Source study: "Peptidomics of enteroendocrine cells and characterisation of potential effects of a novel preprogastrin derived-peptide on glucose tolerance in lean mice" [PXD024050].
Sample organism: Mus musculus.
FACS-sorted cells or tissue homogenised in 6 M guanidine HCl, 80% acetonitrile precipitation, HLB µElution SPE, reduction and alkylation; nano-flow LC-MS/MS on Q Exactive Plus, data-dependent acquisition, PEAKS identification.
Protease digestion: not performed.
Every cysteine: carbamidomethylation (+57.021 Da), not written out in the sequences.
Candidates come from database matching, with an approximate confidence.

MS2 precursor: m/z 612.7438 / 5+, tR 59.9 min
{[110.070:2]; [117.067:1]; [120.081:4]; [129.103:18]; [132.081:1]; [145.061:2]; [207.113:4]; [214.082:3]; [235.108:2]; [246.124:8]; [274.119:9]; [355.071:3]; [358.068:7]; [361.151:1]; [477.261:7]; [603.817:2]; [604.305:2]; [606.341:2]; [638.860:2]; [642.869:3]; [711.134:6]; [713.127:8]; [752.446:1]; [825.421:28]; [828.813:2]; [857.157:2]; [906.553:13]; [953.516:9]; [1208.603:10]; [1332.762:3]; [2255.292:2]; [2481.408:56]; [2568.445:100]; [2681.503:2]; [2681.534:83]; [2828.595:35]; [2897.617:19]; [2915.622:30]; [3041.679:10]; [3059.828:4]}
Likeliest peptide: no reliable match
Measured neutral mass: 3058.683 Da